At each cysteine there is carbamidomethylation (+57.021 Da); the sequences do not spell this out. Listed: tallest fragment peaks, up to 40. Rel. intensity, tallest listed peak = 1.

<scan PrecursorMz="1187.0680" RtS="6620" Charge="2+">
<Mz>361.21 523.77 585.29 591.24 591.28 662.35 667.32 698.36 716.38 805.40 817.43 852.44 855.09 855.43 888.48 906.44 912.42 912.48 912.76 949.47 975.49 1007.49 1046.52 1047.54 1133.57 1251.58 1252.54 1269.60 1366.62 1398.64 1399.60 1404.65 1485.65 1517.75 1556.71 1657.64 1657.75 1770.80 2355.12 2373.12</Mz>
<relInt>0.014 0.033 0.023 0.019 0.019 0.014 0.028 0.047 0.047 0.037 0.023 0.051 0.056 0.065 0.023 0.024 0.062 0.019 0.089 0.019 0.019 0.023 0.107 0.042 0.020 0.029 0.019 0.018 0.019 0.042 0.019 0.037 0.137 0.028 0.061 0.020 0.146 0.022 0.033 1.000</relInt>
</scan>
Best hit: VVDSTTITASFDETTTLDDVDK
Probability: 90%
Mods: none; Elemental formula: C100H161N23O43; Precursor error: +4.0 ppm; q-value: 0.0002; Observed mass: 2372.121 Da; Residues the ladder does not order: V1-T6, D12-E13, T16-D19, V20-K22
Fragment matches:
361.21 → y3 +VDK
805.40 → y7
906.44 → y8 +T
1007.49 → y9 +T
1251.58 → y11 +DE
1398.64 → y12 +F
1485.65 → y13 +S
1556.71 → y14 +A
1657.75 → y15 +T
1770.80 → y16 +I
716.38 → b7
817.43 → b8 +T
888.48 → b9 +A
975.49 → b10 +S
1366.62 → b13 +FDE
585.29 → b6-H2O
698.36 → b7-H2O
2373.12 → p

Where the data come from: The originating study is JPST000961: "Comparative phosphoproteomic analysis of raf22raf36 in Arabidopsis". Taxonomy: Arabidopsis thaliana. The study examines how the Raf-like kinases Raf36 and Raf22, which act downstream of SnRK2 kinases, shape abscisic acid (ABA) signalling in Arabidopsis. Phosphoproteomes of wild-type and raf22raf36-1 double mutant plants were compared to find proteins phosphorylated downstream of these kinases. Proteins were cut into peptides with trypsin. Data acquired on TripleTOF 5600.